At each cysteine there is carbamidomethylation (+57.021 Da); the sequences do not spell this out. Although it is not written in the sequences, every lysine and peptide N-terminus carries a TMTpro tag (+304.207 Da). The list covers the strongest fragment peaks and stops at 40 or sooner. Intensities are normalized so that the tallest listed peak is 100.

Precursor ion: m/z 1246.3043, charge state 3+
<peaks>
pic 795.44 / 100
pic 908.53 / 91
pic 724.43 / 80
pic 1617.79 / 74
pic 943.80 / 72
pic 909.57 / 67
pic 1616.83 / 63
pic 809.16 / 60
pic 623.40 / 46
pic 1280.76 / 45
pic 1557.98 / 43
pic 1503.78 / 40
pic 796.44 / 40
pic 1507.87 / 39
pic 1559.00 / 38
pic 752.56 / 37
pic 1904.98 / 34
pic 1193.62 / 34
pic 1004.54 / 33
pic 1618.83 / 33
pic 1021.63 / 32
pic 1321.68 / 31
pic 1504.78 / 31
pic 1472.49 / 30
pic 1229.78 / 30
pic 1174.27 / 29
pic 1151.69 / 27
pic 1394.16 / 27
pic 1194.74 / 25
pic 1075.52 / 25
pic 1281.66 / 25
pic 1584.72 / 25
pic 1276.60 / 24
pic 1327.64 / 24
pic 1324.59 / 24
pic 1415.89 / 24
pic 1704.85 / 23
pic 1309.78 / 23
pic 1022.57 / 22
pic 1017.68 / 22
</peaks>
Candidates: {"GAIDEDVAEADIISTVEFNYSGDLLATGDK": "99%"}
Formula: C151[13C]14H260N34[15N]4O59; Calculated mass: 3735.8864 Da; Precursor error: +1.3 ppm; Intensity explained: 65%; Bond coverage: 14 of 29; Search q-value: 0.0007; From protein: Serine/threonine-protein phosphatase 2A 55 kDa regulatory subunit B delta isoform (PPP2R2D, Q66LE6); Location: 25-54; Precursor neutral mass: 3735.891 Da; Residues whose order the peaks leave open: G1-V7, E9-D11, T15-E17, F18-Y20, G22-D23, G28-K30
Peak identities: {"y3": 623.40, "y4": 724.43, "b12++": 752.56, "y5": 795.44, "y5 iso1": 796.44, "y6": 908.53, "y6 iso1": 909.57, "b7": 1004.54, "y16++": 1017.68, "y7": 1021.63, "y7 iso1": 1022.57, "b8": 1075.52, "y19++": 1174.27, "y9": 1193.62, "y9 iso1": 1194.74, "y10": 1280.76, "y10 iso1": 1281.66, "b12": 1503.78, "b12 iso1": 1504.78, "b27++": 1557.98, "b13": 1616.83, "b13 iso1": 1617.79, "y13": 1704.85}

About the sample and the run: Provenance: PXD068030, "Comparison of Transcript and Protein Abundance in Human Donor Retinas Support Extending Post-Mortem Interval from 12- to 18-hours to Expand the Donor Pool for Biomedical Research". The sample is from Homo sapiens. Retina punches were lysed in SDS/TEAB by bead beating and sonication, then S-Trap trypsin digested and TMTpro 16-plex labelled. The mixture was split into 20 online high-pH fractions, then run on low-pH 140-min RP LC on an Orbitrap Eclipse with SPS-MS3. The peptides result from digestion with trypsin. The instrument in this experiment was Orbitrap Eclipse; ions were fragmented by CID. MS2 resolution: low (0.5 m/z tolerance).